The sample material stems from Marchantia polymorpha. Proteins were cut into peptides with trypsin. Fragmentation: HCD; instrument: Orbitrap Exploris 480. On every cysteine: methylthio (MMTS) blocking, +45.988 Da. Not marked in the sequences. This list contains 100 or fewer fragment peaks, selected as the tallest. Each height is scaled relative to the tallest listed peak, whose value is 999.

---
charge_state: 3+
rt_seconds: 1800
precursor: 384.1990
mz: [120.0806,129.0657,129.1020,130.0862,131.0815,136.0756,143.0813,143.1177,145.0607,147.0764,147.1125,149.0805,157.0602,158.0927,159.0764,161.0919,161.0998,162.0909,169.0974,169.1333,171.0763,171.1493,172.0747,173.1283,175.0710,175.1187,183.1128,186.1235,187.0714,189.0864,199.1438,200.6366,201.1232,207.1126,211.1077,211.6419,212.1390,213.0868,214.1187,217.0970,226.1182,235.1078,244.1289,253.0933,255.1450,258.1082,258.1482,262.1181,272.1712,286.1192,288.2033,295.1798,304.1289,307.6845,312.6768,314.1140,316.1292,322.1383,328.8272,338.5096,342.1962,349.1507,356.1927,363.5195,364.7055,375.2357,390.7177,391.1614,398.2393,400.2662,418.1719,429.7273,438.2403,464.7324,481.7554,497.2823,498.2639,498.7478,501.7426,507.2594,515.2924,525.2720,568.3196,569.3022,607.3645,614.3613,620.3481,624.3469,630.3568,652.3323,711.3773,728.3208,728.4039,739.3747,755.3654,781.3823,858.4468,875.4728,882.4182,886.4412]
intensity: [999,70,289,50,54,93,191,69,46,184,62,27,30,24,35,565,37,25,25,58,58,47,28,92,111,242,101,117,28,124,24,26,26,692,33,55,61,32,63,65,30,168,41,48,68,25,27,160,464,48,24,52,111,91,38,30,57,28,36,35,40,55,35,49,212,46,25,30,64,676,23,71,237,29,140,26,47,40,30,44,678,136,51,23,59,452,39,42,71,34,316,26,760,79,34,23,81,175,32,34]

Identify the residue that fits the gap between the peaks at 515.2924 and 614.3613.
Delta = 99.0689; match: valine (V) (residue mass 99.0684).

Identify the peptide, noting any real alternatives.
TSSFNVDKPR
Certainty: secure

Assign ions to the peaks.
y1 (175.1187), y2 (272.1712), y3 (400.2662), y3++ (200.6366), y4 (515.2924), y4++ (258.1482), y5 (614.3613), y5++ (307.6845), y6 (728.4039), y6++ (364.7055), y7 (875.4728), y7++ (438.2403), y8++ (481.7554), y9++ (525.2720), b2 (189.0864), y1-NH3 (158.0927), y2-NH3 (255.1450), y4-H2O (497.2823), y4-NH3 (498.2639), y6-NH3 (711.3773), y6-NH3++ (356.1927), y7-NH3 (858.4468), y7-NH3++ (429.7273), b2-H2O (171.0763), b3-H2O (258.1082), a2 (161.0919), int SS-CO (147.0764), int SS-H2O (157.0602), int SS (175.0710), int NV-CO (186.1235), int SF-CO (207.1126), int NV (214.1187), int SF-H2O (217.0970), int SF (235.1078), int DK (244.1289), int FN (262.1181), int SSF-H2O (304.1289), int SSF (322.1383), int SFN (349.1507), imm. F (120.0806)

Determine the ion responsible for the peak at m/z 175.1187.
For m/z 175.1187, the assignment is y1: the last residue (R), charge 1+.

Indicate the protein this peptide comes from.
OVATE domain-containing protein (AXG93_333s1090, A0A176VRN0), residues 719 to 728; the same sequence is also encoded elsewhere (other genes: 1).